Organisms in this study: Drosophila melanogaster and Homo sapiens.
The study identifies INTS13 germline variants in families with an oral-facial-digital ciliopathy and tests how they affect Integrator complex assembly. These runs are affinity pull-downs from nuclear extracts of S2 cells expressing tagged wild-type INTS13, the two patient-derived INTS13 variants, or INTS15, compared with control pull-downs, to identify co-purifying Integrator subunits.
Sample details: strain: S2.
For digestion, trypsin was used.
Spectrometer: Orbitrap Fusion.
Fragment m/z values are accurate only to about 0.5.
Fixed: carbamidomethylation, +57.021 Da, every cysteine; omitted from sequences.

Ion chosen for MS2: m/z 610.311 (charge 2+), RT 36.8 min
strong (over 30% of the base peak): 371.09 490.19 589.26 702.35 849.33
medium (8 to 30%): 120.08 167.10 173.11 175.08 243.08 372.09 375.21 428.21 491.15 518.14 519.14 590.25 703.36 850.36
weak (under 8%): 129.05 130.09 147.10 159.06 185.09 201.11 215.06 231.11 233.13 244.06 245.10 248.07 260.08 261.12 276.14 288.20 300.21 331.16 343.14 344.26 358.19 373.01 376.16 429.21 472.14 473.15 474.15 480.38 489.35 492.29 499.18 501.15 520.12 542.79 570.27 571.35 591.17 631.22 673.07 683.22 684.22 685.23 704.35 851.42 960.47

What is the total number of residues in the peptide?
10 amino acid residues.

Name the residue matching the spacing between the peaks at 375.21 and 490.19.
That is a gap of 114.98, so it matches aspartate (D) (residue mass 115.03).

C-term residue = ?
R, arginine.

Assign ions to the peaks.
  120.08 immonium F
  175.08 y1
  215.06 a2
  243.08 b2
  288.20 y2
  358.19 y3-NH3
  371.09 b3
  372.09 b3 13C
  375.21 y3
  376.16 y3 13C
  472.14 y4-H2O
  473.15 y4-NH3
  489.35 y8 2+
  490.19 y4
  491.15 y4 13C
  501.15 b4-NH3
  518.14 b4
  519.14 b4 13C
  589.26 y5
  590.25 y5 13C
  631.22 b5
  685.23 y6-NH3
  702.35 y6
  703.36 y6 13C
  849.33 y7
  850.36 y7 13C
  960.47 y8-NH3

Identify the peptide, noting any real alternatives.
(pyro)-QMQFLVDSIR
ID confidence: near certain, 99%